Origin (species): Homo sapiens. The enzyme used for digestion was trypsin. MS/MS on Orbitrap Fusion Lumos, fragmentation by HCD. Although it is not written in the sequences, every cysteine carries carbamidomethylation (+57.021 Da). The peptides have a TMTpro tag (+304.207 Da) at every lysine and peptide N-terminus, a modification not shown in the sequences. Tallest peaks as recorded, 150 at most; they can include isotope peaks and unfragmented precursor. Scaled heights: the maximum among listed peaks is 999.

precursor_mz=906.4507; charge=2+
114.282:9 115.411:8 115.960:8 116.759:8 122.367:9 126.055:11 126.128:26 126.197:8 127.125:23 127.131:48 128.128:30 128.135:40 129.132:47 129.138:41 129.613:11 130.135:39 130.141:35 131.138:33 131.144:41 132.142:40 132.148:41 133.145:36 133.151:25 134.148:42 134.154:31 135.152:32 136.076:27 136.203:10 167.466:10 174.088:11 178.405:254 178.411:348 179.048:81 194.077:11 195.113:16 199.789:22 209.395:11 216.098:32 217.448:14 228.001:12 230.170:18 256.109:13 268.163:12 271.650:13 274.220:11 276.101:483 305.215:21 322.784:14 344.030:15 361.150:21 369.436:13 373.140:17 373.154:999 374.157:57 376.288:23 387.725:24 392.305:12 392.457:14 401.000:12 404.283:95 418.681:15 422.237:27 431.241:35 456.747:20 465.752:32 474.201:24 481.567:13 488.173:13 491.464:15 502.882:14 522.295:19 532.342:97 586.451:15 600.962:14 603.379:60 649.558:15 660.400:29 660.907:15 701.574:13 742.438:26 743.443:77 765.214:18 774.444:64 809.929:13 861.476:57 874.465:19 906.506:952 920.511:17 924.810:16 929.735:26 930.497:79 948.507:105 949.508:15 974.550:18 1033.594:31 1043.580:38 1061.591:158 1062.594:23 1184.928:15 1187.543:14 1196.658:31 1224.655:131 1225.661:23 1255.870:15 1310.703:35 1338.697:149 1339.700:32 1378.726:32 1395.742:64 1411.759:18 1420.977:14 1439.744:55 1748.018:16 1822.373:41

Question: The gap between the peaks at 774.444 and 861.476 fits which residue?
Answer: The spacing of 87.032 matches serine (S), whose residue mass is 87.032.

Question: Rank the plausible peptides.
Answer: VQAGNSSLYNTPPC (99%)

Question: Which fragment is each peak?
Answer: y(1) = 179.05, y(2) = 276.10, y(3) = 373.15, y(4) = 474.20, b(1) = 404.28, b(2) = 532.34, b(3) = 603.38, b(4) = 660.40, b(5) = 774.44, b(6) = 861.48, b(7) = 948.51, b(8) = 1061.59, b(9) = 1224.66, b(10) = 1338.70, b(11) = 1439.74, b(7)-18 = 930.50, b(8)-18 = 1043.58, a(1) = 376.29, a(7) = 920.51, a(8) = 1033.59, a(9) = 1196.66, a(10) = 1310.70, a(11) = 1411.76, PP internal = 195.11, NT internal = 216.10, Y immonium = 136.08, intact tag = 305.22, reporter = 126.13, reporter = 127.13, reporter = 127.13, reporter = 128.13, reporter = 128.14, reporter = 129.13, reporter = 129.14, reporter = 130.14, reporter = 130.14, reporter = 131.14, reporter = 131.14, reporter = 132.14, reporter = 132.15, reporter = 133.15, reporter = 133.15, reporter = 134.15, reporter = 134.15, reporter = 135.15, y(3) M+1 = 374.16, b(7) M+1 = 949.51, b(8) M+1 = 1062.59, b(9) M+1 = 1225.66, b(10) M+1 = 1339.70